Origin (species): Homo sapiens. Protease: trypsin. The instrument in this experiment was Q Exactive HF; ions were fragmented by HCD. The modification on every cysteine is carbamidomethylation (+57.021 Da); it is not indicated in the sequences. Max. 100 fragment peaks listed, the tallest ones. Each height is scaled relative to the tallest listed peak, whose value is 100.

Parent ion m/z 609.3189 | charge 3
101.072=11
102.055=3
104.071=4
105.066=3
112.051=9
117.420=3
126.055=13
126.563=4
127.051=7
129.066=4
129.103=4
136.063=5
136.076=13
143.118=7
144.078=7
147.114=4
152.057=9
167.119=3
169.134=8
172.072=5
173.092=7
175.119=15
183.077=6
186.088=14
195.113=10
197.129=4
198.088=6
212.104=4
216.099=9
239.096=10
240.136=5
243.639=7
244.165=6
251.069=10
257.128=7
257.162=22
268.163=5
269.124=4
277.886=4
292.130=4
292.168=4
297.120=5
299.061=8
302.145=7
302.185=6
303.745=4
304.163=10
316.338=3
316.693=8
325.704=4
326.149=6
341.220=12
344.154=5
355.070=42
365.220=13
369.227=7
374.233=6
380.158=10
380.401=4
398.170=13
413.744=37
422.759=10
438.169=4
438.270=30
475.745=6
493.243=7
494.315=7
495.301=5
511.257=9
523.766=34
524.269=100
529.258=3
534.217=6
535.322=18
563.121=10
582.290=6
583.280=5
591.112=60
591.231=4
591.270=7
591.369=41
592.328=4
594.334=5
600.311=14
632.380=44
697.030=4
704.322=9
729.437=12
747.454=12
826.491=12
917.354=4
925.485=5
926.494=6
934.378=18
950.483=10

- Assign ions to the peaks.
  m/z 101.072: imm Q
m/z 102.055: a1
m/z 129.103: y1-H2O
m/z 147.114: y1
m/z 173.092: a2
m/z 183.077: b2-H2O
m/z 244.165: y2
m/z 268.163: y5²⁺
m/z 292.168: int PPP
m/z 297.120: b3-H2O
m/z 316.693: y6²⁺
m/z 341.220: y3
m/z 365.220: y7²⁺
m/z 398.170: b4-H2O
m/z 413.744: y8²⁺
m/z 438.270: y4
m/z 511.257: b5-H2O
m/z 529.258: b5
m/z 535.322: y5
m/z 582.290: b6-H2O
m/z 583.280: b6-NH3
m/z 600.311: b6
m/z 632.380: y6
m/z 729.437: y7
m/z 826.491: y8

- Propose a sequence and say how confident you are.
  EANTLAGQSQPPPPPPPK, 99%

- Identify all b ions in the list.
  b5 and b6.

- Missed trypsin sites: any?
  None present.

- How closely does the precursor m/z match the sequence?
  The deviation from the calculated m/z of 609.3196 is -1.2 ppm.